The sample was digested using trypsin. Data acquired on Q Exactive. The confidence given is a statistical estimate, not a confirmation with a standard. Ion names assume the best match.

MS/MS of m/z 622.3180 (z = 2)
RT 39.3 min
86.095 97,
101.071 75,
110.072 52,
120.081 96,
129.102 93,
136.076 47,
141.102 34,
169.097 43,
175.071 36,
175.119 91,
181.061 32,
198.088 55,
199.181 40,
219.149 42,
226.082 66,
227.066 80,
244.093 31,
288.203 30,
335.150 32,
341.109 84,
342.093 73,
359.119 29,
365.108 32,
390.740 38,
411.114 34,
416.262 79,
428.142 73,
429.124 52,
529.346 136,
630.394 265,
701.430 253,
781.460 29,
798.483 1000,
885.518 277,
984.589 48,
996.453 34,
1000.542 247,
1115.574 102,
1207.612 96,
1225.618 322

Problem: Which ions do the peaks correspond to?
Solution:
175.12	y1
288.20	y2
416.26	y3
529.35	y4
630.39	y5
701.43	y6
798.48	y7
885.52	y8
1000.54	y9
1115.57	y10
244.09	b2
359.12	b3
781.46	y7-NH3
390.74	y7-H2O 2+
226.08	b2-H2O
227.07	b2-NH3
341.11	b3-H2O
342.09	b3-NH3
428.14	b4-H2O
429.12	b4-NH3
101.07	a1
141.10	PA-CO internal
169.10	PA internal
86.10	immonium L/I

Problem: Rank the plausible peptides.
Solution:
1) QDDSPATLQLR - very strong

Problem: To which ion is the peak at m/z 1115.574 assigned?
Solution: m/z 1115.574 is assigned as y10, that is, the last 10 residues (DDSPATLQLR), charge 1+.

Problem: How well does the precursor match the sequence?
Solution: Expected m/z 622.3175; deviation +0.8 ppm.

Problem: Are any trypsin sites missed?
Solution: Count: 0.